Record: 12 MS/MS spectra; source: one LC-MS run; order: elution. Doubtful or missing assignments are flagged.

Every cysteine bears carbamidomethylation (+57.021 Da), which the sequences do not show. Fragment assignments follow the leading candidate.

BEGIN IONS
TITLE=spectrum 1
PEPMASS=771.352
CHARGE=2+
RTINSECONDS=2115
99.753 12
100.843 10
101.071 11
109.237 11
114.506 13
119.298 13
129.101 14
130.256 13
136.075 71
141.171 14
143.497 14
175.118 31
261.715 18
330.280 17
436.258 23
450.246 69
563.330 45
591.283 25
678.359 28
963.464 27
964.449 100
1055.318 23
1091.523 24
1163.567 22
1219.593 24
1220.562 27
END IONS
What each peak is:
175.118 → y1
450.246 → y4
563.330 → y5
678.359 → y6
964.449 → y9
1220.562 → y12
101.071 → immonium Q
136.075 → immonium Y
Candidate: ASYGAQGNDN(deam)IGAFR
Confidence in the match: 0.98

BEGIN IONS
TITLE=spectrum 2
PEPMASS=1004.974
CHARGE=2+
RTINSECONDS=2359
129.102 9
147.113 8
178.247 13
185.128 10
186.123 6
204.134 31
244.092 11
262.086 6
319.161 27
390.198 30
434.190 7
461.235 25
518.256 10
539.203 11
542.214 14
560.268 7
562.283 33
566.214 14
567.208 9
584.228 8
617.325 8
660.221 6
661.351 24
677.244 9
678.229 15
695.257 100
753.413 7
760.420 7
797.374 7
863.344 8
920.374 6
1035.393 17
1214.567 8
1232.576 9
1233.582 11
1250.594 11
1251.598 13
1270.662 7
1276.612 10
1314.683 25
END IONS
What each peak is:
147.113 → y1
204.134 → y2
319.161 → y3
390.198 → y4
461.235 → y5
562.283 → y6
661.351 → y7
760.420 → y8
1314.683 → y14
185.128 → b2
695.257 → b6
863.344 → b8
920.374 → b9
1035.393 → b10
129.102 → y1-H2O
186.123 → y2-H2O
677.244 → b6-H2O
678.229 → b6-NH3
244.092 → int. EN
Candidate: LAENDQPAGDLTVVTAADGK + an aluminium ion in place of three protons (+23.958 Da) (site open)
Confidence in the match: 0.90

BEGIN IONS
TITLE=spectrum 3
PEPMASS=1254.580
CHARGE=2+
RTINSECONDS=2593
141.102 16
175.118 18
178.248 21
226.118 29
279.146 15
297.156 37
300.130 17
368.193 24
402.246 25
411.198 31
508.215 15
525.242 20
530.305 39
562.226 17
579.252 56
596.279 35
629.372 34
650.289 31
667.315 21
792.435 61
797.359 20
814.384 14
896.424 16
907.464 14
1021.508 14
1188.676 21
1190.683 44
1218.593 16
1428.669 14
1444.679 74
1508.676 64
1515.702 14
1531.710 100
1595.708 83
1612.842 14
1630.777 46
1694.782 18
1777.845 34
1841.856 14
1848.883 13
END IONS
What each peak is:
175.118 → y1
402.246 → y3
530.305 → y4
629.372 → y5
1508.676 → y12
1595.708 → y13
1694.782 → y14
1841.856 → y15
297.156 → b3
368.193 → b4
596.279 → b6
667.315 → b7
814.384 → b8
279.146 → b3-H2O
579.252 → b6-NH3
650.289 → b7-NH3
797.359 → b8-NH3
896.424 → b9-NH3
141.102 → a2
226.118 → int. PQ
300.130 → int. ANN
411.198 → int. PQAN
525.242 → int. PQANN
Candidate: APQANNAFVSPEM(diox)NNDFVQNLR
Confidence in the match: 0.85

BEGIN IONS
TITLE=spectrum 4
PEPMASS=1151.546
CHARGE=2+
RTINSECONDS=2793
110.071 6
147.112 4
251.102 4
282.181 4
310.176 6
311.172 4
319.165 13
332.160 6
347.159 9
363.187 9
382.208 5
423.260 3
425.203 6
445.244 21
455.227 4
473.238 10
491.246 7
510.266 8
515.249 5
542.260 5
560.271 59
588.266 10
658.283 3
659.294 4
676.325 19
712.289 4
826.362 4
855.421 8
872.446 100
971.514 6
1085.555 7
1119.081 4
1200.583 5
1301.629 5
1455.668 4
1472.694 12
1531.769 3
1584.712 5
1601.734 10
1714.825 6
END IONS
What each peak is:
147.112 → y1
363.187 → y3
491.246 → y4
676.325 → y6
872.446 → y8
971.514 → y9
1085.555 → y10
1200.583 → y11
1301.629 → y12
1472.694 → y14
1601.734 → y15
1714.825 → y16
588.266 → b5
473.238 → y4-H2O
659.294 → y6-NH3
855.421 → y8-NH3
1455.668 → y14-NH3
1584.712 → y15-NH3
251.102 → a2
560.271 → a5
310.176 → int. D(-h2o)VL
311.172 → int. NVP
382.208 → int. PVNA
423.260 → int. D(-h2o)VLI
510.266 → int. PVNAQ
Candidate: DYD(-h2o)VLIEGNTDNVPVNAQSEK
Confidence in the match: 0.45
Alternatives: D(-h2o)YDVLIEGNTDNVPVNAQSEK 0.45
The fragments leave the site open.

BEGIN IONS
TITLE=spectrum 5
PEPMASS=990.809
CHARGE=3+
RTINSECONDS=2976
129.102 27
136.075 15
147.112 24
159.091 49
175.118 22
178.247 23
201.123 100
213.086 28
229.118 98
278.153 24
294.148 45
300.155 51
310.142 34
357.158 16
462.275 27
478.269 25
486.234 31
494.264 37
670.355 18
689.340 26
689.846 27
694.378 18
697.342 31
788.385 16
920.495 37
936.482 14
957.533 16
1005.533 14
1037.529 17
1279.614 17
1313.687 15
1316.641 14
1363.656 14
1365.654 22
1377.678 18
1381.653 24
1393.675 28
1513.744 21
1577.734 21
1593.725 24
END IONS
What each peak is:
147.112 → y1
310.142 → y2
494.264 → y4
694.378 → y6
936.482 → y8
1037.529 → y9
1393.675 → y12
697.342 → y12^2
229.118 → b2
300.155 → b3
486.234 → b4
670.355 → b6
920.495 → b8
1365.654 → b13
1577.734 → b15
129.102 → y1-H2O
1513.744 → b15-CH4SO
201.123 → a2
213.086 → int. PD
357.158 → int. PMQ
159.091 → immonium W
Candidate: DLAWIALHGPM(ox)GSPDPMQTNQSIAIM(diox)K
Confidence in the match: 0.80

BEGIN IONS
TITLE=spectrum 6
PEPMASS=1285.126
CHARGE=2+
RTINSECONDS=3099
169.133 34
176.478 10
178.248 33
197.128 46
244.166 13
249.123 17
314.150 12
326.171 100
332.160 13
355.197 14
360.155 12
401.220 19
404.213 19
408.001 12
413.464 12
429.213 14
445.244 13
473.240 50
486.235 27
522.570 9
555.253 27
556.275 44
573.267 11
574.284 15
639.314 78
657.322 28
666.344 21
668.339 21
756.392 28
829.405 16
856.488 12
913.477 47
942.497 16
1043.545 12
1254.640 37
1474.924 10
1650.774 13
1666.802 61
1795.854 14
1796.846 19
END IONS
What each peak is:
404.213 → y4
666.344 → y6
829.405 → y7
942.497 → y8
1043.545 → y9
1254.640 → y11
1666.802 → y15
1795.854 → y16
197.128 → b2
326.171 → b3
473.240 → b4
574.284 → b5
556.275 → b5-H2O
657.322 → b6-H2O
756.392 → b7-H2O
169.133 → a2
445.244 → a4
249.123 → int. FT
1796.846 → y16 iso1
Candidate: (+26)-GIEFTTVEPNSNPNTLYYVDAAK
Confidence in the match: 0.90

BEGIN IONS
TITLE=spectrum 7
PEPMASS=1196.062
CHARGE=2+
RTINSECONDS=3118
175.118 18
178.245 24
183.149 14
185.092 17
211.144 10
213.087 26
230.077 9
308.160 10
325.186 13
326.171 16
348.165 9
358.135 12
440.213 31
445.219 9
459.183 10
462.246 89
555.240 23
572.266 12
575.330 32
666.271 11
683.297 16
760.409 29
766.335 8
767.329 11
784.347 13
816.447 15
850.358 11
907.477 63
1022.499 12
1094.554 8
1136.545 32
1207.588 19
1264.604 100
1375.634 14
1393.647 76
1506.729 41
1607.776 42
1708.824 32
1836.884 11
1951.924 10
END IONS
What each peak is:
175.118 → y1
462.246 → y3
575.330 → y4
760.409 → y6
907.477 → y7
1022.499 → y8
1136.545 → y9
1207.588 → y10
1264.604 → y11
1393.647 → y12
1506.729 → y13
1607.776 → y14
1708.824 → y15
1836.884 → y16
1951.924 → y17
213.087 → b2
326.171 → b3
440.213 → b4
555.240 → b5
683.297 → b6
784.347 → b7
348.165 → y2-NH3
445.219 → y3-NH3
1375.634 → y12-H2O
308.160 → b3-H2O
666.271 → b6-NH3
766.335 → b7-H2O
185.092 → a2
183.149 → int. PI-CO
211.144 → int. PI
230.077 → int. ND
325.186 → int. PIN
358.135 → int. NDQ
459.183 → int. NDQT
Candidate: DPINDQTTLEGANDFGQLPW(kyn)R
Confidence in the match: 0.90

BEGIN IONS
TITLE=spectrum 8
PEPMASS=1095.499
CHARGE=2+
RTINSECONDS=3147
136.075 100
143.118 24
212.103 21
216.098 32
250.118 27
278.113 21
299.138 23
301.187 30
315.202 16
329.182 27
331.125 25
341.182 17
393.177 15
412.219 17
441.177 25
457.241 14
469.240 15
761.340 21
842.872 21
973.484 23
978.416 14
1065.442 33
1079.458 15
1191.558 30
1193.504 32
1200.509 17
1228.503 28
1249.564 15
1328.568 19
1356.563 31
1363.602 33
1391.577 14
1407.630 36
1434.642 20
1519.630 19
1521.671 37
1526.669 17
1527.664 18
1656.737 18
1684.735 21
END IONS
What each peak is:
973.484 → y9
1527.664 → b15
1200.509 → b11-NH3
278.113 → a3
136.075 → immonium Y
Candidate: SMSENYYATGLS(-h2o)AGIQSSWR
Confidence in the match: 0.10
Alternatives: SMSENYYATGLSAGIQSS(-h2o)WR 0.10; SMSENYYATGISAGIQSS(-h2o)WR 0.10; SMSENYYATGLSAGIQS(-h2o)SWR 0.10

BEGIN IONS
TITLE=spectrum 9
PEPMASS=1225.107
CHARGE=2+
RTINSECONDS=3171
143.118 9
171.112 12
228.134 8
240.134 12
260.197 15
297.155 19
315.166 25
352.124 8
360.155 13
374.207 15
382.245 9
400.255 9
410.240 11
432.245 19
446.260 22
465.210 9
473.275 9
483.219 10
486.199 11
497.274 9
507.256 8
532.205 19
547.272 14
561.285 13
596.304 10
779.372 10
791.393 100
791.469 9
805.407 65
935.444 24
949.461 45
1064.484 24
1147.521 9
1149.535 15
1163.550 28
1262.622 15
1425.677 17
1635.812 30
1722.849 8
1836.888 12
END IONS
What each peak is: none
Candidate: no peptide assigned

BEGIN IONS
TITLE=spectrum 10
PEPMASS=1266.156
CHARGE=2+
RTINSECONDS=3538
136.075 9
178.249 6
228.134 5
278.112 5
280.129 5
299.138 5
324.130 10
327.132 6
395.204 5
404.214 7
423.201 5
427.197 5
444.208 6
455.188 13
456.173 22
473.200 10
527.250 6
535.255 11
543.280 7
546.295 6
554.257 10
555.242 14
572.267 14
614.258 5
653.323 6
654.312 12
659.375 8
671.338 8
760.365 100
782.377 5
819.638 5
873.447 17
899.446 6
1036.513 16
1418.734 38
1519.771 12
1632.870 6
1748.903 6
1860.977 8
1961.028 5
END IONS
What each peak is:
404.214 → y4
535.255 → y5
760.365 → y7
873.447 → y8
1036.513 → y9
1418.734 → y13
1519.771 → y14
1632.870 → y15
1860.977 → y17
473.200 → b5
572.267 → b6
671.338 → b7
899.446 → b9
455.188 → b5-H2O
456.173 → b5-NH3
554.257 → b6-H2O
555.242 → b6-NH3
653.323 → b7-H2O
654.312 → b7-NH3
546.295 → int. PTAIY
614.258 → int. PQMGGE(me)
659.375 → int. PTAIYL
136.075 → immonium Y
Candidate: QSAADVVLDITPTAIYLPQMGGE(me)K
Confidence in the match: 0.40

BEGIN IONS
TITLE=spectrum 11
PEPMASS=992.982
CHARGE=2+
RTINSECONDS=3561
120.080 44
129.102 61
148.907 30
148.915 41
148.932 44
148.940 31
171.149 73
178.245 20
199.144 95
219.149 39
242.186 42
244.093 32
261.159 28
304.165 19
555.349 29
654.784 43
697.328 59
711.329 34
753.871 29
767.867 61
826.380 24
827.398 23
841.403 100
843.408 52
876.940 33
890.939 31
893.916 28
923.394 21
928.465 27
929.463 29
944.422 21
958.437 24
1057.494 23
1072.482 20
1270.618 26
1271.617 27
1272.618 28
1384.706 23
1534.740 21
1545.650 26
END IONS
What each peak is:
304.165 → y2
958.437 → y7
1057.494 → y8
1545.650 → y12
893.916 → y14^2
199.144 → b2
555.349 → b5
928.465 → b8
654.784 → b11^2
711.329 → b12^2
1534.740 → b13
767.867 → b13^2
841.403 → b14^2
890.939 → b15^2
171.149 → a2
242.186 → int. IK
261.159 → int. LF
120.080 → immonium F
929.463 → b8 iso1
Candidate: VVIKDEEDVDQILFVW, carrying a calcium ion in place of two protons (+37.947 Da) at an undetermined site
Confidence in the match: 0.90

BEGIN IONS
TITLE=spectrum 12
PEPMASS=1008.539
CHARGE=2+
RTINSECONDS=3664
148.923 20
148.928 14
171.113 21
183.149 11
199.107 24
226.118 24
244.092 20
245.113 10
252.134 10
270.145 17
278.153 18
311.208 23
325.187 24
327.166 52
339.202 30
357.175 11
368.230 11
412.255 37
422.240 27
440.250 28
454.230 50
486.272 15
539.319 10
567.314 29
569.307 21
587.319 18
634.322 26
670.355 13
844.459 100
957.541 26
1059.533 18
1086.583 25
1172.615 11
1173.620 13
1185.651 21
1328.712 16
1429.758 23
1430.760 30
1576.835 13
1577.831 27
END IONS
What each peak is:
278.153 → y2
634.322 → y5
844.459 → y7
957.541 → y8
1086.583 → y9
1185.651 → y10
1328.712 → y11
1429.758 → y12
1576.835 → y13
199.107 → b2
270.145 → b3
327.166 → b4
440.250 → b5
587.319 → b6
1059.533 → b10
1172.615 → b11
252.134 → b3-H2O
422.240 → b5-H2O
569.307 → b6-H2O
670.355 → b7-H2O
171.113 → a2
412.255 → a5
226.118 → int. PAG
244.092 → int. NE
245.113 → int. TE(me)
325.187 → int. PIN
339.202 → int. PAGL
357.175 → int. INE
454.230 → int. PINE
486.272 → int. PAGLF
567.314 → int. PINEI
1173.620 → b11 iso1
1430.760 → y12 iso1
Candidate: TPAGLFTE(me)VELPINEIMK
Confidence in the match: 0.90

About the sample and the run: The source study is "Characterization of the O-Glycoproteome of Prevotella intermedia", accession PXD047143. Origin (species): Prevotella intermedia ATCC 25611 = DSM 20706. Sample details: strain: ATCC 25611. Enzyme: trypsin. The peptides were measured on Orbitrap Fusion Lumos.